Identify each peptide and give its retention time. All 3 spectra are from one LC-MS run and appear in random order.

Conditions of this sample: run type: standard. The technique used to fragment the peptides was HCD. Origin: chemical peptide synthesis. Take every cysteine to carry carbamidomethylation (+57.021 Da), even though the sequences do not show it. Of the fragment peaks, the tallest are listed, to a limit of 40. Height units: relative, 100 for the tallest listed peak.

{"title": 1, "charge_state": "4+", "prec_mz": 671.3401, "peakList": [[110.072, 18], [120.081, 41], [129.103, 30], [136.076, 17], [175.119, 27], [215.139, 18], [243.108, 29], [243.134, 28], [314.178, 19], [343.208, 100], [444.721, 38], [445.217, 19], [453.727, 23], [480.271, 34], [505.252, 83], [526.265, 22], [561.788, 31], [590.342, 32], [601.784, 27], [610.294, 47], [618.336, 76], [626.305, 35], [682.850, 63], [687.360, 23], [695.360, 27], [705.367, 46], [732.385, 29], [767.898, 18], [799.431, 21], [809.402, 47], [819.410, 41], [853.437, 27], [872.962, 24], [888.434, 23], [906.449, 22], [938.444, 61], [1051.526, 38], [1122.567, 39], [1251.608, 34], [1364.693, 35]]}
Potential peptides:
- RFSNLSNSAGNAVLEALENSQHPAR [0.99]
Identified fragments: y1+ at 175.119 | y3+ at 343.208 | y4+ at 480.271 | y6+ at 695.360 | y7+ at 809.402 | y8+ at 938.444 | y9+ at 1051.526 | y9++ at 526.265 | y10+ at 1122.567 | y10++ at 561.788 | y11+ at 1251.608 | y11++ at 626.305 | y12+ at 1364.693 | y12++ at 682.850 | y13++ at 732.385 | y14++ at 767.898 | y16++ at 853.437 | b4+ at 505.252 | b5+ at 618.336 | b6+ at 705.367 | b7+ at 819.410 | b8+ at 906.449 | b8++ at 453.727 | b12++ at 610.294 | b17++ at 872.962 | b6-H2O+ at 687.360 | b8-H2O+ at 888.434 | b8-H2O++ at 444.721 | b8-NH3++ at 445.217 | b12-NH3++ at 601.784 | a5+ at 590.342 | internal LE-CO at 215.139 | internal AGN at 243.108 | internal LE at 243.134 | imm H at 110.072 | imm F at 120.081
RT (min): 43.3

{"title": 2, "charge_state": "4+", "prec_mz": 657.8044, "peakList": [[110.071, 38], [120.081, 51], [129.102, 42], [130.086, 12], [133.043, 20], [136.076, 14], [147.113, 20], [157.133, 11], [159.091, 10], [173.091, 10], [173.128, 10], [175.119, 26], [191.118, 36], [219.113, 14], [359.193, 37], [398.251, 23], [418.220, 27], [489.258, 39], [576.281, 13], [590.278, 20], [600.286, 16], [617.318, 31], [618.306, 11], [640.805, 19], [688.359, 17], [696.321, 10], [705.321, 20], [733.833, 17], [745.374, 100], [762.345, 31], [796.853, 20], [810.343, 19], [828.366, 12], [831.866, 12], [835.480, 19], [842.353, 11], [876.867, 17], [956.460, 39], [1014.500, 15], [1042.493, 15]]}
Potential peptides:
- ARGLPGGCCLHTEGGCSLGAQAGWR [0.99]
Identified fragments: y1+ at 175.119 | y3+ at 418.220 | y4+ at 489.258 | y5+ at 617.318 | y6+ at 688.359 | y7+ at 745.374 | b4+ at 398.251 | b10+ at 1042.493 | b11++ at 590.278 | b12++ at 640.805 | b13++ at 705.321 | b14++ at 733.833 | b15++ at 762.345 | b16++ at 842.353 | y5-NH3+ at 600.286 | b4-NH3++ at 191.118 | b13-H2O++ at 696.321 | b17-H2O++ at 876.867 | a10+ at 1014.500 | imm H at 110.071 | imm C(cam) at 133.043 | imm W at 159.091
RT (min): 30.9

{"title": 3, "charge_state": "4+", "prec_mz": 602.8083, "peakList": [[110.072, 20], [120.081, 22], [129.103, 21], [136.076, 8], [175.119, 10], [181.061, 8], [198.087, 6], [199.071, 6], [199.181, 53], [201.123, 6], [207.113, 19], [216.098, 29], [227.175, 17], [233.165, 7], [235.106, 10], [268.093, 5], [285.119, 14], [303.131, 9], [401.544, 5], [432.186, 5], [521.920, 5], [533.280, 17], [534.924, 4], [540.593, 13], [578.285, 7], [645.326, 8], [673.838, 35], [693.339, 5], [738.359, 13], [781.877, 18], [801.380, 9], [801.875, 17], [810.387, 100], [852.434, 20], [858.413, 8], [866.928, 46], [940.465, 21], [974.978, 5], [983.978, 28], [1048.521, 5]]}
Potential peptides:
- LLSQSFLGSEGSHGRPGGPGPGTGR [0.99]
Identified fragments: y1+ at 175.119 | y10+ at 852.434 | y12++ at 533.280 | y13+++ at 401.544 | y14++ at 645.326 | y15++ at 673.838 | y16++ at 738.359 | y17++ at 781.877 | y18++ at 810.387 | y18+++ at 540.593 | y19++ at 866.928 | y19+++ at 578.285 | y20++ at 940.465 | y21++ at 983.978 | b2+ at 227.175 | y12-NH3+ at 1048.521 | y18-H2O++ at 801.380 | y18-NH3++ at 801.875 | y19-NH3++ at 858.413 | y21-H2O++ at 974.978 | a2+ at 199.181 | internal SQ-H2O at 198.087 | internal LS at 201.123 | internal SF-CO at 207.113 | internal SQ at 216.098 | internal SF at 235.106 | internal SQS-H2O at 285.119 | internal SQS at 303.131 | imm H at 110.072 | imm F at 120.081
RT (min): 30.1